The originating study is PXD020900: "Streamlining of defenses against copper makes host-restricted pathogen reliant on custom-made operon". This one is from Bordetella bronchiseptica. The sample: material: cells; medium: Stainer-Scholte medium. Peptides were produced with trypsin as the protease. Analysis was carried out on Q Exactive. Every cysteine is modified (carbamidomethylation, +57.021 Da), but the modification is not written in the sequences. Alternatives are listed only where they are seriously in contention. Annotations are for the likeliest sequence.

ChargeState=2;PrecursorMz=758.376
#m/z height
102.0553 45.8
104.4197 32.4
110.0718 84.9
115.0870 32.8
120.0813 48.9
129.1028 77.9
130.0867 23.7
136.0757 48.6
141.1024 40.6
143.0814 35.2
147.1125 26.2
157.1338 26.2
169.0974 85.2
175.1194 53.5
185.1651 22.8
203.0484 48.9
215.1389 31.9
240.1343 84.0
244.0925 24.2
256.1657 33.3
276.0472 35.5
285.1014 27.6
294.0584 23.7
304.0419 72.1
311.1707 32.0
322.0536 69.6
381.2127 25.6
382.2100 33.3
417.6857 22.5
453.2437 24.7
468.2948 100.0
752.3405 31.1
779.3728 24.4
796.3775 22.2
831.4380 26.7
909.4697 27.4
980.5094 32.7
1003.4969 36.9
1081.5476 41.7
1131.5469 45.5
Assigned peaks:
* 175.12 = y(1)
* 468.29 = y(4)
* 831.44 = y(7)
* 1003.50 = y(9)
* 1131.55 = y(11)
* 143.08 = b(2)
* 256.17 = b(3)
* 115.09 = a(2)
* 244.09 = AGD internal
* 102.06 = Imm-E
* 136.08 = Imm-Y
Likeliest peptide: AALEGAGDAYEPPVR [0.99]
PTMs: none | Calculated mass: 1514.7365 Da | Share of listed intensity explained: 29% | Bond coverage: 7 of 14 | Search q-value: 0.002 | Cleavage: one end was not made by the enzyme | Stretches of unproven order: G5-A6, G7-D8, A9-E11, P12-V14